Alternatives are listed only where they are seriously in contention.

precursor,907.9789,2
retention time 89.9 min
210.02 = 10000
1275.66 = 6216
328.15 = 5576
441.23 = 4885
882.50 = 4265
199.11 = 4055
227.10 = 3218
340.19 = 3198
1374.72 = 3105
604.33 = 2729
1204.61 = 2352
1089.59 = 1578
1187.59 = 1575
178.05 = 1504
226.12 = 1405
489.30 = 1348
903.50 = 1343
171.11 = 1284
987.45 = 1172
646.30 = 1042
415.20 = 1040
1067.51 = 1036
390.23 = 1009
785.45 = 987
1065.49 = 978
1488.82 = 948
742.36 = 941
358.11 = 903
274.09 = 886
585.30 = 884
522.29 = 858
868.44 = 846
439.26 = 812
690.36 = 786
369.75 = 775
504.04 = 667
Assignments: 390.23 [y3 +KDK] | 489.30 [y4 +V] | 604.33 [y5 +D] | 903.50 [y7 +WI] | 1089.59 [y9 +SV] | 1204.61 [y10 +D] | 1275.66 [y11 +A] | 1374.72 [y12 +V] | 199.11 [b2 +TP] | 328.15 [b3 +E] | 441.23 [b4 +L] | 1187.59 [y10-NH3] | 522.29 [b5-H2O] | 171.11 [a2] | 227.10 [int(PE)] | 340.19 [int(PEL)] | 415.20 [int(WID)] | 439.26 [int(PELV)]
Plausible peptides: {"TPELVADSVWIDVKDK": 0.99}
Chemical formula: C82H131N19O27 | Precursor error: -1.6 ppm | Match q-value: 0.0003 | Source protein: Complement C5 isoform X1 (c5, A0A1S3PRG9) | Residues: 555-570 | Organism: Salmo salar | Observed mass: 1813.943 Da

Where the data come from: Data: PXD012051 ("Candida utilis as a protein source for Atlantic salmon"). The sample under study is from Salmo salar. Sample details: material: blood plasma. Protease used: trypsin. Acquisition was done on Q Exactive.